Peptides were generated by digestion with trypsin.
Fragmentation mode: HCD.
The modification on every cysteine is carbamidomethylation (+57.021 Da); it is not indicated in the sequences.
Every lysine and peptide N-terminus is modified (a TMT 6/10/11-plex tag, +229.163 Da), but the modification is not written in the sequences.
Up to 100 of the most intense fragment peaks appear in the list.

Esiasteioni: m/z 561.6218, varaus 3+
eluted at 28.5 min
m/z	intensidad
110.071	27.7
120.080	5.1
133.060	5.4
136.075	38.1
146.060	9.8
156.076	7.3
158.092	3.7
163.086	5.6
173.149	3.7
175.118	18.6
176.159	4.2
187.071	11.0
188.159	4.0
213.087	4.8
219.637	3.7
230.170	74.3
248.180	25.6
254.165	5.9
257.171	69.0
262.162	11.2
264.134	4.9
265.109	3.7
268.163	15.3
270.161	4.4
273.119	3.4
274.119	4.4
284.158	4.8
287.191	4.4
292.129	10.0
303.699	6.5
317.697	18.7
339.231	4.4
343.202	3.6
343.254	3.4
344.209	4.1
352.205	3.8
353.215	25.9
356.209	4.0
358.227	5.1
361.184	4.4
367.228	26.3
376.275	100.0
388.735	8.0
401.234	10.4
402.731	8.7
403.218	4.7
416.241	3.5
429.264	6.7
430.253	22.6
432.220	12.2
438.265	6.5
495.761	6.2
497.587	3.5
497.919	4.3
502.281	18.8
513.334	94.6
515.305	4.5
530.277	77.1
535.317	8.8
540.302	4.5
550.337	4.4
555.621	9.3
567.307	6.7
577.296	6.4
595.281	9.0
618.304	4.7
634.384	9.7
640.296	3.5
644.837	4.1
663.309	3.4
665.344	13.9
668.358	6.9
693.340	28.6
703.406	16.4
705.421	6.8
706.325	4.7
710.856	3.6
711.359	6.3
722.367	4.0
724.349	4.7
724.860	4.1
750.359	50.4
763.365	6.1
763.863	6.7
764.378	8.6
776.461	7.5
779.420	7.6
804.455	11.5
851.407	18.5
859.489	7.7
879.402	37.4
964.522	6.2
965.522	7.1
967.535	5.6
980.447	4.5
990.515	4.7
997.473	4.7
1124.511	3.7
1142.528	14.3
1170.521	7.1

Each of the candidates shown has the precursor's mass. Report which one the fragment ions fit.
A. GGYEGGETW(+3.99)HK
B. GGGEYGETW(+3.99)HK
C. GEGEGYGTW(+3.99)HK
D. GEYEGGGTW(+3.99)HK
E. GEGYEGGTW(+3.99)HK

B, i.e. GGGEYGETW(+3.99)HK.

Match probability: 90%
Peak identities: 376.275 = y1, 513.334 = y2, 530.277 = b4, 230.170 = intact tag, 257.171 = y2^2+, 750.359 = b6, 136.075 = immonium Y, 879.402 = b7, 693.340 = b5, 110.071 = immonium H, 502.281 = a4, 851.407 = a7, 703.406 = y3, 1142.528 = a9, 665.344 = a5, 804.455 = y4, 187.071 = internal GE, 401.234 = b3, 292.129 = internal TW(+3.99), 555.621 = precursor-H2O^3+, 402.731 = y4^2+, 1170.521 = b9, 577.296 = y7^2+, 495.761 = y6^2+, 264.134 = internal TW(+3.99)-CO, 990.515 = y6, 980.447 = b8, 287.191 = b1, 274.119 = internal TW(+3.99)-H2O, 344.209 = b2, 722.367 = a6, 352.205 = y3^2+